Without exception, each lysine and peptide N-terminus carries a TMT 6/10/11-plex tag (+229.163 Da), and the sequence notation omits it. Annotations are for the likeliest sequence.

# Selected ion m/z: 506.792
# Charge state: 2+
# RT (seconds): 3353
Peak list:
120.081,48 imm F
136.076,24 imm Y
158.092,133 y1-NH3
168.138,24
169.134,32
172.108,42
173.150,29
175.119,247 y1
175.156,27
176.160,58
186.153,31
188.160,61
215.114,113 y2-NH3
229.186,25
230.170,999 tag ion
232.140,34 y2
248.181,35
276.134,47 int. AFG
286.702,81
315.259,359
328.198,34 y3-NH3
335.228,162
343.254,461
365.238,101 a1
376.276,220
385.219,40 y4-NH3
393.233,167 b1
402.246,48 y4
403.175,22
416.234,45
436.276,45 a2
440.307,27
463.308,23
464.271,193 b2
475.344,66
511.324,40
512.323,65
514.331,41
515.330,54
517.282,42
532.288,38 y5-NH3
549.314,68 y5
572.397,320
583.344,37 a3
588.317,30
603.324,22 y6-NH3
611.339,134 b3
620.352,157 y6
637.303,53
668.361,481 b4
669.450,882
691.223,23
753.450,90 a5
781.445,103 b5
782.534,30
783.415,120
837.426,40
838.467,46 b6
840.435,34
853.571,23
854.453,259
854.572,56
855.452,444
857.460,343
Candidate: YAFGLGR
How sure: high, 99%
Runners-up: none in contention
Mods: only the fixed ones
Bond coverage: 6 of 6
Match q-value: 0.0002
Protein match: Allatostatin-A (AstA, Q9VC44)
Location: 60-66
Taxon: Drosophila melanogaster
Measured neutral mass: 1011.569 Da

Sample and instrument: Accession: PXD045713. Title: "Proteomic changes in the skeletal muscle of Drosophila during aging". The biological material was derived from Drosophila melanogaster. For digestion, trypsin was used. The mass spectrometer used was Orbitrap Fusion, with HCD as the fragmentation method.